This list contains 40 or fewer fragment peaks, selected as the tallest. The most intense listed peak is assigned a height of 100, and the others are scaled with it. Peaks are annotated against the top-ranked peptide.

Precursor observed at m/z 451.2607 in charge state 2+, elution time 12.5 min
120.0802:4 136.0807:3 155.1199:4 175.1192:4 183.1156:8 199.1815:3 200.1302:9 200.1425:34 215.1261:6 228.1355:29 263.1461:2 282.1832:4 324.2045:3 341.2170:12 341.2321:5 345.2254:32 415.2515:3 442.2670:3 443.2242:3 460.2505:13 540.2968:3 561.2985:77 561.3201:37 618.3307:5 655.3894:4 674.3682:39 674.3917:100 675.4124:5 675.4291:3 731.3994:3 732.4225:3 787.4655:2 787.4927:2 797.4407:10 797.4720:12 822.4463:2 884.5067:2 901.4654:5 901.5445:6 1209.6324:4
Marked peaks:
m/z 175.1192: y1+ +R
m/z 345.2254: y3+ +IG
m/z 460.2505: y4+ +D
m/z 561.2985: y5+ +T
m/z 674.3917: y6+ +I
m/z 787.4655: y7+ +L
m/z 228.1355: b2+ +NL
m/z 341.2170: b3+ +I
m/z 442.2670: b4+ +T
m/z 443.2242: y4-NH3+
m/z 200.1425: a2+
Assignment: NLITDIGR
Match confidence: 99%
Close rivals: none found
Chemical formula: C38H68N12O13
Calculated mass: 900.5029 Da
Order not fixed by the main ion series: I6-G7

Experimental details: The sample analysed here came from Strongyloides stercoralis. Experimental condition: material: infective third-stage larvae (iL3); time: 3 days agar plate culture; extract: RapiGest SF in TEAB lysate, tryptic digest. Digestion enzyme: trypsin. Data acquired on TripleTOF 5600.